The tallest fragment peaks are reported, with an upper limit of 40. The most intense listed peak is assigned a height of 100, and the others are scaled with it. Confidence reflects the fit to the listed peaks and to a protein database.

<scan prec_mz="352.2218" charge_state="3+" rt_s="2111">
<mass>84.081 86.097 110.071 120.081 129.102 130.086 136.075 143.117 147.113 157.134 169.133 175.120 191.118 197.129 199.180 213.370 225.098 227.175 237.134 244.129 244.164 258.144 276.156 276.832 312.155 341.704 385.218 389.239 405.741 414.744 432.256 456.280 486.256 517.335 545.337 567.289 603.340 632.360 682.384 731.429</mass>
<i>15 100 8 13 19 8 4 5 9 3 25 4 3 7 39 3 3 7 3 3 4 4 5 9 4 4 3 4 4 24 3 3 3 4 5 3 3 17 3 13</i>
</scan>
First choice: LLPVDKLEK (near certain, 99%)
Elemental formula: C49H87N11O14; Error: +0.2 ppm; Backbone bonds with an ion: 7 of 8; From protein: 23S rRNA pseudouridine2605 synthase (SAMN05192540_0709, A0A1H4K1U4); Order not fixed by the main ion series: none
Labelled peaks:
L/I immonium	86.097
a(2)	199.180
internal PV-CO	169.133
y(7)²⁺	414.744
y(1)-H2O	129.102
y(5)	632.360
K-NH3 immonium	84.081
y(6)	731.429
y(1)	147.113
y(7)³⁺	276.832
y(1)-NH3	130.086
internal PV	197.129
b(2)	227.175
y(2)	276.156
y(3)	389.239
y(4)	517.335
y(2)-H2O	258.144
y(7)-H2O²⁺	405.741
internal PVD	312.155
internal DK	244.129
internal DKLE	486.256
internal VDKL	456.280

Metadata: In terms of species, the sample is from Maribacter sp. MAR_2009_72. Conditions of this sample: strain: MAR_2009_72 (DSM 29384); material: cells; medium: HaHa_100V with 0.3 g/L casamino acids; treatment: galactose; dose: 2 g/L; time: harvest at OD600 0.25. Digested with trypsin. For these measurements the instrument was Q Exactive HF and fragmentation was done by HCD.